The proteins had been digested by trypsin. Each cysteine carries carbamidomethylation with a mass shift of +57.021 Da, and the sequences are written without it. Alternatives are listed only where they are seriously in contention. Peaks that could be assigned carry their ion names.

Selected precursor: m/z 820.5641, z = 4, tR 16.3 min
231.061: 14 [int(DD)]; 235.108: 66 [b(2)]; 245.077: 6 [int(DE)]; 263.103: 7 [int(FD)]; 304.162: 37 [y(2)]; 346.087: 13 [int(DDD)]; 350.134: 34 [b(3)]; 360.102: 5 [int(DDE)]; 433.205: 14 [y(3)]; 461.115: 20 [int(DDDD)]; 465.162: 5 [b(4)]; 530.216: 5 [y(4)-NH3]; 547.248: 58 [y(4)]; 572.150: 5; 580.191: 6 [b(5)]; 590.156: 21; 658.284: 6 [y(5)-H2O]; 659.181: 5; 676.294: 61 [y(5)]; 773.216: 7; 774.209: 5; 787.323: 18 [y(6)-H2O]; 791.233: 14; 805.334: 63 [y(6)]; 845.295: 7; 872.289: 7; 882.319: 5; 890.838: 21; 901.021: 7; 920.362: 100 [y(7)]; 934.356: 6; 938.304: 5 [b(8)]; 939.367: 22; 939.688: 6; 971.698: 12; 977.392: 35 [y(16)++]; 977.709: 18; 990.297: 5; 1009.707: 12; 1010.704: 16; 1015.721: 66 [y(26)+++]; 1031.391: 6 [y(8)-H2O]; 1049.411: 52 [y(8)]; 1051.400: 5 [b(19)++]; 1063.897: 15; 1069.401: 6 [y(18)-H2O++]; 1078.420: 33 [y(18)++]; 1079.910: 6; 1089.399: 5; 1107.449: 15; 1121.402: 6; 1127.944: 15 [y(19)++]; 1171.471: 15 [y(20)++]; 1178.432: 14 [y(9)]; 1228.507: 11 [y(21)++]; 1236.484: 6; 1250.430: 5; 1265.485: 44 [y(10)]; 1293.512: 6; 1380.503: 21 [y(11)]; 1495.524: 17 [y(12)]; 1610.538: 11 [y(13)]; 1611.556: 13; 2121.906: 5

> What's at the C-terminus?
Arginine (R)

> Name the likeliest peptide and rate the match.
SFDDDDENSVSDSKKDDDSEEDEENEER
Conf.: very strong

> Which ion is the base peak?
Peak at m/z 920.362, assigned y(7): the last 7 residues (DEENEER), charge 1+.